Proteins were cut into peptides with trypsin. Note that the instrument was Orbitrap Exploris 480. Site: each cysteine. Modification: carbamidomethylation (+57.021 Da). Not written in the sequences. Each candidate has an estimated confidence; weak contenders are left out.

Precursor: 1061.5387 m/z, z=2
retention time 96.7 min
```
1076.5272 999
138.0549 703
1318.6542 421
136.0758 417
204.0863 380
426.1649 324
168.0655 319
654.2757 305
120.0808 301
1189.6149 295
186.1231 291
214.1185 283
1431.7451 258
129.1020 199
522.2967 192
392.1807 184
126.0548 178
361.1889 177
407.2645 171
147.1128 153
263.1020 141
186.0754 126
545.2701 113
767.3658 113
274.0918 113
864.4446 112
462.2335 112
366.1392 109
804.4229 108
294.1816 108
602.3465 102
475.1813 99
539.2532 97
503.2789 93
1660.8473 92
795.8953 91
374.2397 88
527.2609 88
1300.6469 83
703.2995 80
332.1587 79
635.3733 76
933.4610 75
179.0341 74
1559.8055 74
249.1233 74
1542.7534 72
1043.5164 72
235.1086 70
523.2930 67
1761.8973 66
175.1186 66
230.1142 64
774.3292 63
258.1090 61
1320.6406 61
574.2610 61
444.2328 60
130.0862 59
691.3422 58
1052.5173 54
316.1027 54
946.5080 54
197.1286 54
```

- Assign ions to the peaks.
  147.1128,y(1)
374.2397,y(4)
503.2789,y(5)
602.3465,y(6)
864.4446,y(8)
1076.5272,y(10)
1189.6149,y(11)
1318.6542,y(12)
1431.7451,y(13)
1559.8055,y(14)
1660.8473,y(15)
1761.8973,y(16)
214.1185,b(2)
361.1889,b(3)
462.2335,b(4)
691.3422,b(6)
804.4229,b(7)
933.4610,b(8)
129.1020,y(1)-H2O
130.0862,y(1)-NH3
1300.6469,y(12)-H2O
1542.7534,y(14)-NH3
444.2328,b(4)-H2O
545.2701,b(5)-H2O
186.1231,a(2)
1052.5173,p-H2O^2+
230.1142,int TQ
235.1086,int DF-CO
249.1233,int FT
258.1090,int EAG
263.1020,int DF
475.1813,int PDFD
120.0808,immonium F

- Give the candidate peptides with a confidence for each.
  NVFTTQIEIPDFDVEAGVK
Reliability: firm, 99%